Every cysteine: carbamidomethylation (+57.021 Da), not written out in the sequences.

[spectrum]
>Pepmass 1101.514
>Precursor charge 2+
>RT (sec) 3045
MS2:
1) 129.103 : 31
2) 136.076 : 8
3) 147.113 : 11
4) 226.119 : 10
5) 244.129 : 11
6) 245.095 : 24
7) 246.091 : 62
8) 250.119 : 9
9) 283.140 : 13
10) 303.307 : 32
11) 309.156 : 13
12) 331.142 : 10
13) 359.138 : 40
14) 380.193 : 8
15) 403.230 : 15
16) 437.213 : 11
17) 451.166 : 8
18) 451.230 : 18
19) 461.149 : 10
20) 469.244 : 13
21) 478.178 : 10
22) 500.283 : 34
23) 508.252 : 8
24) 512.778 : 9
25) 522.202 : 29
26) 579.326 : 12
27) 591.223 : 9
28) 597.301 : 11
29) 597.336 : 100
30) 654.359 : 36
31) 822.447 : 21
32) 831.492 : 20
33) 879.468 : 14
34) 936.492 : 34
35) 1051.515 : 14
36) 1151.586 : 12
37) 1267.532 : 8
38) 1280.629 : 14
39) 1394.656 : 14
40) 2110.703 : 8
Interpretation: (+42.01)-AMNYSAKDEVDGGPAGPPGGAAK
Estimated confidence: high
Modifications: acetylation on the N-terminus
Chemical formula: C93H144N26O34S
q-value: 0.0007
Source protein: Cell cycle control protein 50A (Tmem30a, Q8VEK0)
Protein positions: 2-24
Taxon: Mus musculus
Peak annotations:
147.113	y1
403.230	y5
500.283	y6
597.336	y7
654.359	y8
822.447	y10
879.468	y11
936.492	y12
1051.515	y13
1394.656	y16
245.095	b2
359.138	b3
522.202	b4
129.103	y1-H2O
591.223	b5-H2O
331.142	a3
226.119	int GPA
244.129	int KD
246.091	int MN
283.140	int GGPA
309.156	int GPPG
380.193	int PPGGA
451.230	int PPGGAA
136.076	immonium Y

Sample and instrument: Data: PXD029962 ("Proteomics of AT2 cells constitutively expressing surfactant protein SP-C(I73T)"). Sample: Mus musculus. Sample conditions: strain: C57BL/6J; material: isolated lung alveolar type 2 cells; genotype: wild type (WT/CreERT). The proteins underwent trypsin digestion. Run on Q Exactive HF, fragmented with HCD.